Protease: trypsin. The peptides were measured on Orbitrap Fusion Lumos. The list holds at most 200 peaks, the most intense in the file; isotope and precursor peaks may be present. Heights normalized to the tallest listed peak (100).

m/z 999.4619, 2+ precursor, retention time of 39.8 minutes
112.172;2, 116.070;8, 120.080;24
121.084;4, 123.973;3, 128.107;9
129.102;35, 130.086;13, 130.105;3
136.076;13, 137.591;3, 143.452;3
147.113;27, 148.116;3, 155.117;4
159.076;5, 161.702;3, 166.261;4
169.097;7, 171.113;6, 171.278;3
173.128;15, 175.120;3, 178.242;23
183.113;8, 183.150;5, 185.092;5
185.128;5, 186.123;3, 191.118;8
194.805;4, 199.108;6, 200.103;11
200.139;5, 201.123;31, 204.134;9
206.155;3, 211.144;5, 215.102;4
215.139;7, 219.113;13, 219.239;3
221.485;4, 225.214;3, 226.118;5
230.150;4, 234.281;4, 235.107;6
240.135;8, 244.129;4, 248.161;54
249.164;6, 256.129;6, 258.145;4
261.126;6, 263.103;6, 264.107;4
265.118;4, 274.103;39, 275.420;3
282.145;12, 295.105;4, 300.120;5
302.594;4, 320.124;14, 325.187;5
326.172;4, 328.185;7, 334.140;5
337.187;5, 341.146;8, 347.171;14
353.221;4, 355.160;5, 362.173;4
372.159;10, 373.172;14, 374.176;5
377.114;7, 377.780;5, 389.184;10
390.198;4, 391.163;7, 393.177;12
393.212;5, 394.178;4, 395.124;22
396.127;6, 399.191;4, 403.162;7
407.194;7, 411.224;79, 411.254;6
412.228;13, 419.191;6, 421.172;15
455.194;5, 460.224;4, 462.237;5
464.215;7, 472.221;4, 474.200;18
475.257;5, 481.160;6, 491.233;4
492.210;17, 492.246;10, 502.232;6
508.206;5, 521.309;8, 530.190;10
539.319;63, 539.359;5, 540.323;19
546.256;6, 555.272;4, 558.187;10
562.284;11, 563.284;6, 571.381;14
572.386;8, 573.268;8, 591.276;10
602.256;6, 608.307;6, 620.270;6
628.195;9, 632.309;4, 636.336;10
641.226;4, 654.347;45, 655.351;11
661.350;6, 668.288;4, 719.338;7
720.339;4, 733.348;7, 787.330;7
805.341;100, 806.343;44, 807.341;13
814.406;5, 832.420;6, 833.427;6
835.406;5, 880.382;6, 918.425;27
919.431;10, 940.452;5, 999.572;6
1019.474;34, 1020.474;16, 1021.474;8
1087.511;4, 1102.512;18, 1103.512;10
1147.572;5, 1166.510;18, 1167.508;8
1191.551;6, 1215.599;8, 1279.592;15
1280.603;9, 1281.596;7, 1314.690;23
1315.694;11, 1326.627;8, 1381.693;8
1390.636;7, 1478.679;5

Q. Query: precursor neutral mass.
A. 1996.909 Da; that is (m/z − 1.00728) times 2.

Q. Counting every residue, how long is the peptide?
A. Peptide length = 17 residues.

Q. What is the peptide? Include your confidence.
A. VTGDFAQLM[+15.9949]TLC[+47.9847]DKYTK
Chance of being right: 0.90
Next best: none close

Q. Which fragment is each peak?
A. y1 = 147.113; y2 = 248.161; y3 = 411.224; y4 = 539.319; y5 = 654.347; y6 = 805.341; y7 = 918.425; y8 = 1019.474; y9 = 1166.510; y10 = 1279.592; y12 = 1478.679; b2 = 201.123; b3 = 258.145; b4 = 373.172; b6 = 591.276; b7 = 719.338; b8 = 832.420; y1-H2O = 129.102; y1-NH3 = 130.086; y3-H2O = 393.212; y4-H2O = 521.309; y5-H2O = 636.336; y6-H2O = 787.330; y9-CH4SO = 1102.512; y10-CH4SO = 1215.599; y11-NH3 = 1390.636; b2-H2O = 183.113; b3-H2O = 240.135; b4-H2O = 355.160; b5-H2O = 502.232; b6-H2O = 573.268; b8-H2O = 814.406; a2 = 173.128; a3 = 230.150; a6 = 563.284; TG internal = 159.076; FA-CO internal = 191.118; AQ internal = 200.103; TL internal = 215.139; FA internal = 219.113; DF-CO internal = 235.107; DK internal = 244.129; LM[+15.9949] internal = 261.126; DF internal = 263.103; YT internal = 265.118; TGD internal = 274.103; GDF internal = 320.124; DFA internal = 334.140; FAQ internal = 347.171; LM[+15.9949]T internal = 362.173; QLM[+15.9949] internal = 389.184; GDFA internal = 391.163; C[+47.9847]DK internal = 395.124; DKY internal = 407.194; TGDF internal = 421.172; AQLM[+15.9949] internal = 460.224; LM[+15.9949]TL internal = 475.257; TLC[+47.9847]D internal = 481.160; LC[+47.9847]DK internal = 508.206; C[+47.9847]DKY internal = 558.187; immonium F = 120.080; immonium Y = 136.076; immonium F M+1 = 121.084; y1-H2O M+1 = 130.105; y1 M+1 = 148.116; y2 M+1 = 249.164; b4 M+1 = 374.176; C[+47.9847]DK internal M+1 = 396.127; y3 M+1 = 412.228; y4 M+1 = 540.323; y5 M+1 = 655.351; b7 M+1 = 720.339; y6 M+1 = 806.343; y6 M+2 = 807.341; b8 M+1 = 833.427; y7 M+1 = 919.431; y8 M+1 = 1020.474; y8 M+2 = 1021.474; y9-CH4SO M+1 = 1103.512; y9 M+1 = 1167.508; y10 M+1 = 1280.603; y10 M+2 = 1281.596

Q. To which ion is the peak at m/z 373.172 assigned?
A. m/z 373.172 is labelled b4, which refers to the first 4 residues (VTGD), charge 1+.

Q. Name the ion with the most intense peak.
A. That's y6 at m/z 805.341, in other words the last 6 residues (CDKYTK), charge 1+.